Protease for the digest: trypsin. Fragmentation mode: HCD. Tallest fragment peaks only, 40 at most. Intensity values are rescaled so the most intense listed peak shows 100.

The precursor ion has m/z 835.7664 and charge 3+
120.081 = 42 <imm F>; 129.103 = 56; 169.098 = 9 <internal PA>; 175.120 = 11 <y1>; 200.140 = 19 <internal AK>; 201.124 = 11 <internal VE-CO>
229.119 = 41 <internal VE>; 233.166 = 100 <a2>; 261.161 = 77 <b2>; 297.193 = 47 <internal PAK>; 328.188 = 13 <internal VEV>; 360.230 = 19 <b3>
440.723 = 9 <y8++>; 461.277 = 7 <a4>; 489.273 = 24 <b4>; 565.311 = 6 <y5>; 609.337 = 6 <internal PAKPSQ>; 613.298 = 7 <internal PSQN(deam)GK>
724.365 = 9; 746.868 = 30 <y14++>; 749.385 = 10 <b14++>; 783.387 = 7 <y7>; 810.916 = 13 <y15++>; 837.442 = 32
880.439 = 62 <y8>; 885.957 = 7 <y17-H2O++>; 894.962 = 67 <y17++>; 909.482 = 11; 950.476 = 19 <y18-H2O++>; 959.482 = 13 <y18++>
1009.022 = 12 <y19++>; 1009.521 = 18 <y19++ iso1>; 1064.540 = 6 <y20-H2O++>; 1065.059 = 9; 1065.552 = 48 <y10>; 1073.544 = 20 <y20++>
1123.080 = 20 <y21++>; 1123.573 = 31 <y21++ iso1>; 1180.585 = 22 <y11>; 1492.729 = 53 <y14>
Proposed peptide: FIVEVEPAKPSQN(deam)GKPSMGAVYR (0.99)
Modifications: deamidation on N13
Calculated mass: 2504.2733 Da
Share of listed intensity explained: 88%
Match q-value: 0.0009